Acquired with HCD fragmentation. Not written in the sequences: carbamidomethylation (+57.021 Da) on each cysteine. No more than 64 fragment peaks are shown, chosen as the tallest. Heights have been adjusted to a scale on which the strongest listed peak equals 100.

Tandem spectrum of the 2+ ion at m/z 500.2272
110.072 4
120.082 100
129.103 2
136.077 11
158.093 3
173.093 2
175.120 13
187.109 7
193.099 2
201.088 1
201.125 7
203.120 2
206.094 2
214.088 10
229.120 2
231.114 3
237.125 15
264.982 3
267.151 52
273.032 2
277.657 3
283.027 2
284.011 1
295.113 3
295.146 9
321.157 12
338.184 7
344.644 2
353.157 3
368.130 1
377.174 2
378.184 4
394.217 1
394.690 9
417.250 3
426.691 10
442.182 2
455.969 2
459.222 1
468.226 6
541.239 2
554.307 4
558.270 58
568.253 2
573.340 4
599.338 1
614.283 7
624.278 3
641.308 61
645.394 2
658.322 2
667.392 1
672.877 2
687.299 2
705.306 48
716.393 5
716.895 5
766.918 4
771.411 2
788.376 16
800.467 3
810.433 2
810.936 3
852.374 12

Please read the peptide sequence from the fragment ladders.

The precursor's neutral mass is 998.440 Da, given m/z 500.2272 and charge 2+.

Beginning at water plus a proton (19.018), read the y ions from the C-terminus:
y1 175.120: +156.102 = R
y2 338.184: +163.064 = Y
y4 558.270: +220.086 = a gap that fits G + Y (order open)
y5 705.306: +147.036 = M(+15.99)
y6 852.374: +147.068 = F
Interval from the last y ion to the full peptide (MH+): 147.07 = F

b series (read from the N-terminus; start 1.007, a proton):
b2 295.146: +294.139 = a gap consistent with F + F
b3 442.182: +147.036 = M(+15.99)

Reading, N- to C-terminus: FFM(ox){220.086}YR (unresolved stretches are given as masses).

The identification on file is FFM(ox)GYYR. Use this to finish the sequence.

The gap of 220.086 is GY, calculated 220.085.
Peptide mass: 998.432 Da (calculated).

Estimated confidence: 98%
Annotation:
120.082	Imm-F
641.308	y5-CH4SO
558.270	y4
267.151	a2
705.306	y5
788.376	y6-CH4SO
175.120	y1
321.157	y2-NH3
852.374	y6
136.077	Imm-Y
426.691	y6(2+)
295.146	b2
394.690	y6-CH4SO(2+)
338.184	y2
468.226	precursor-CH4SO(2+)
378.184	b3-CH4SO
295.113	internal-FM(ox)
353.157	y5(2+)
158.093	y1-NH3
442.182	b3
541.239	y4-NH3
344.644	y5-NH3(2+)
368.130	internal-M(ox)GY